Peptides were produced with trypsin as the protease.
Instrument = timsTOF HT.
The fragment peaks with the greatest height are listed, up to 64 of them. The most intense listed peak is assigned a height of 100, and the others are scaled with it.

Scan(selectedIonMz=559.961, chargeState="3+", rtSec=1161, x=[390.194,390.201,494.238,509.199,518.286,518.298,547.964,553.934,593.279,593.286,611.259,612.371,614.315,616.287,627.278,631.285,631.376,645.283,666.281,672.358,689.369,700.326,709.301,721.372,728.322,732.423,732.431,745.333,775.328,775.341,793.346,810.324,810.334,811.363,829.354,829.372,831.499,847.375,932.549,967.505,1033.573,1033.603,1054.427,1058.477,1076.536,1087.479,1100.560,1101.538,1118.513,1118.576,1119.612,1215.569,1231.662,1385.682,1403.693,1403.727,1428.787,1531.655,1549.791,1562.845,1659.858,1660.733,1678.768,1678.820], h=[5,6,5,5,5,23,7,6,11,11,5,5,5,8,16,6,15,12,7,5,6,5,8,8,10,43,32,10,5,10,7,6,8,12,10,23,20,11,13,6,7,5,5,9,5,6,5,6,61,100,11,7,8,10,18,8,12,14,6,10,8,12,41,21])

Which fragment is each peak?
y3	390.201
y4	518.298
y5	631.376
y6	732.423
y7	831.499
y8	932.549
y9	1033.603
y12²⁺	689.369
y14	1562.845
b6	645.283
b8	847.375
b13	1403.693
y11-NH3	1231.662
b6-H2O	627.278
b7-H2O	728.322
b8-H2O	829.372
b13-H2O	1385.682

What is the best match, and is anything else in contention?
  N[+0.9840]GKENTTTVTLKDQK [firm]